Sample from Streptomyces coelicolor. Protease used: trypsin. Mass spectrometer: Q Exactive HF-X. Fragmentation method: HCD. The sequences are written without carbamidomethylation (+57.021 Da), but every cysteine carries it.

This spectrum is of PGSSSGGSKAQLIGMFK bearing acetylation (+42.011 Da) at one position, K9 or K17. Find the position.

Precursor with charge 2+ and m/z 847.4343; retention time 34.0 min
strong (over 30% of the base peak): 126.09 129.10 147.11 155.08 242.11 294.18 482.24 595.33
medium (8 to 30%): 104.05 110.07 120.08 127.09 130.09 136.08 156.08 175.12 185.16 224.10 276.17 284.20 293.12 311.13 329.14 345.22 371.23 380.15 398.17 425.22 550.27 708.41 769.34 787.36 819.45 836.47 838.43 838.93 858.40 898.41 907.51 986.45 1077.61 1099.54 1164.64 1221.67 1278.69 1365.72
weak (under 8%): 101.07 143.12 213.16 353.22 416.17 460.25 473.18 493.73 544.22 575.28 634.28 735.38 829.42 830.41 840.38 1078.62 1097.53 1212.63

Ion(s) y1 at 147.11, y2 at 294.18 and y4 at 482.24: match for K9, no match for K17. The modification is placed on K9, which gives PGSSSGGSK[Acetyl]AQLIGMFK.

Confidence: 99%
Fragment annotation: 101.07 -> imm(Q); 104.05 -> imm(M); 120.08 -> imm(F); 126.09 -> imm(K(ac)-NH3); 127.09 -> a2; 129.10 -> y1-H2O; 130.09 -> y1-NH3; 143.12 -> imm(K(ac)); 147.11 -> y1; 155.08 -> b2; 224.10 -> b3-H2O; 242.11 -> b3; 276.17 -> y2-H2O; 284.20 -> int(LIG); 294.18 -> y2; 311.13 -> b4-H2O; 329.14 -> b4; 398.17 -> b5-H2O; 416.17 -> b5; 425.22 -> y3; 482.24 -> y4; 493.73 -> b11++; 550.27 -> b12++; 595.33 -> y5; 708.41 -> y6; 769.34 -> b9-H2O; 787.36 -> b9; 819.45 -> y7-NH3; 836.47 -> y7; 838.43 -> precursor-H2O++; 838.93 -> precursor-NH3++; 840.38 -> b10-H2O; 858.40 -> b10; 907.51 -> y8; 986.45 -> b11; 1077.61 -> y9; 1099.54 -> b12; 1164.64 -> y10; 1212.63 -> b13; 1221.67 -> y11; 1278.69 -> y12; 1365.72 -> y13